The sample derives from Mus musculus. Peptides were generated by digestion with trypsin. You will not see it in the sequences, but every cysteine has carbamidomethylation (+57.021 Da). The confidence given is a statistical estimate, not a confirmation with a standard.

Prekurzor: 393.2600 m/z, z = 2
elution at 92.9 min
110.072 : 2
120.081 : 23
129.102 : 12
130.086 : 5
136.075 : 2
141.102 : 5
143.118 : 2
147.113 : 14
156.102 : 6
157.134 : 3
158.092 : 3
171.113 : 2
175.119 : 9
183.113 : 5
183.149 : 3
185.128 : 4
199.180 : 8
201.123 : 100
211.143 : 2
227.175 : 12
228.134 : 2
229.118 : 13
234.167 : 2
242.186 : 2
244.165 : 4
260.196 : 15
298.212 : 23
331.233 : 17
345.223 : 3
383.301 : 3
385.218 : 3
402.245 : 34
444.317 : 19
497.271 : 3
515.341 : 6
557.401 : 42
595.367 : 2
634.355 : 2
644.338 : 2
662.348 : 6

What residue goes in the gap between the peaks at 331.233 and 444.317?
Gap of 113.084 observed, consistent with residue mass 113.084 for leucine or isoleucine (L/I).

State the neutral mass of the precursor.
784.505 Da, i.e. (m/z − 1.00728) × 2.

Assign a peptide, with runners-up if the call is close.
DIILALK (99%)

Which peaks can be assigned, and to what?
201.123 (a2); 557.401 (y5); 298.212 (internal-ILA); 444.317 (y4); 331.233 (y3); 260.196 (y2); 147.113 (y1); 229.118 (b2); 129.102 (y1-H2O); 227.175 (internal-II); 199.180 (internal-II-CO); 130.086 (y1-NH3); 185.128 (internal-LA); 157.134 (internal-LA-CO); 242.186 (y2-H2O)

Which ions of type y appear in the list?
y1, y2, y3, y4 and y5.

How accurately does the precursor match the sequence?
m/z calculated: 393.2602. Resulting error: -0.5 ppm.

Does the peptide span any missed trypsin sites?
No.

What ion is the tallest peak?
What appears at m/z 201.123 is a2, namely the first 2 residues (DI), charge 1+, minus CO.